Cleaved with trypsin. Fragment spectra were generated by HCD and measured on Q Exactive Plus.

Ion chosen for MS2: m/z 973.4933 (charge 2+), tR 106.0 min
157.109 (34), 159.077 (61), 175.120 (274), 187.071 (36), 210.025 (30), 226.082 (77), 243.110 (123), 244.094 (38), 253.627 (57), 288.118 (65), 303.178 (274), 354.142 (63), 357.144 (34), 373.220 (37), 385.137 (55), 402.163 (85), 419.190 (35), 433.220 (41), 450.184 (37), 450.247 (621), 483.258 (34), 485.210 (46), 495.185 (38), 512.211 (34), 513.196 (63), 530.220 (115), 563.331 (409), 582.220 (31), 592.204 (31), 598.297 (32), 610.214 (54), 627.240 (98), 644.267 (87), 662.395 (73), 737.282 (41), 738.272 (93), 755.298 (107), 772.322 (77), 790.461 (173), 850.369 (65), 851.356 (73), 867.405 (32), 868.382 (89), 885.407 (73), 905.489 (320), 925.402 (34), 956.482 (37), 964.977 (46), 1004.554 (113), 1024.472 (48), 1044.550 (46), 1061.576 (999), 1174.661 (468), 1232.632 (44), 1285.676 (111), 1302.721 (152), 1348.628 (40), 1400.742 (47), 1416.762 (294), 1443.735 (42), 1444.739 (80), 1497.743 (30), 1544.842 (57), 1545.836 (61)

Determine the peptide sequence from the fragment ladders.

Precursor (2+) at m/z 973.4933: neutral mass 1944.972 Da.

y series, reading in from the C-terminus, initial value water plus a proton (19.018):
y1 175.120: +156.102 = R
y2 303.178: +128.058 = Q
y3 450.247: +147.069 = F
y4 563.331: +113.084 = L/I
y5 662.395: +99.064 = V
y6 790.461: +128.066 = Q
y7 905.489: +115.028 = D
y8 1004.554: +99.065 = V
y9 1061.576: +57.022 = G
y10 1174.661: +113.085 = L/I
y11 1302.721: +128.060 = Q
y12 1416.762: +114.041 = N
Gap from the last y ion to MH+: 529.22 = an unread stretch

From a start of one proton (1.007), the b ions read from the N-terminal end:
b2 159.077: +158.070 = perhaps A + S, or G + T (order unknown)
b3 288.118: +129.041 = E
b4 402.163: +114.045 = N
b5 530.220: +128.057 = Q
b6 644.267: +114.047 = N
b7 772.322: +128.055 = Q
b8 885.407: +113.085 = L/I

That gives <gap 158.070>ENQNQLGVDQVLFQR; these steps do not settle the rest. Leu and Ile weigh the same, so both are written L.

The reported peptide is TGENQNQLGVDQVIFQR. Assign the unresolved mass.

Gap 158.070 -> TG (158.069)
Total: 1944.965 Da calculated, 1944.972 Da from the precursor.

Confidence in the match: very strong
Fragment annotation: y9 at 1061.576, y3 at 450.247, y10 at 1174.661, y4 at 563.331, y7 at 905.489, y12 at 1416.762, y2 at 303.178, y1 at 175.120, y6 at 790.461, y11 at 1302.721, internal-NQ at 243.110, b5 at 530.220, y8 at 1004.554, b7-NH3 at 755.298, b6-NH3 at 627.240, b8-NH3 at 868.382, b6 at 644.267, b4 at 402.163, b7 at 772.322, internal-EN-H2O at 226.082, b8 at 885.407, y5 at 662.395, b3 at 288.118, b5-NH3 at 513.196, b2 at 159.077, b4-NH3 at 385.137, b10-NH3 at 1024.472, internal-NQNQ at 485.210, y9-NH3 at 1044.550, p-NH3²⁺ at 964.977, y3-NH3 at 433.220, internal-EN at 244.094, internal-GE at 187.071, y1-H2O at 157.109, b9-NH3 at 925.402, b5-H2O at 512.211, b8-H2O at 867.405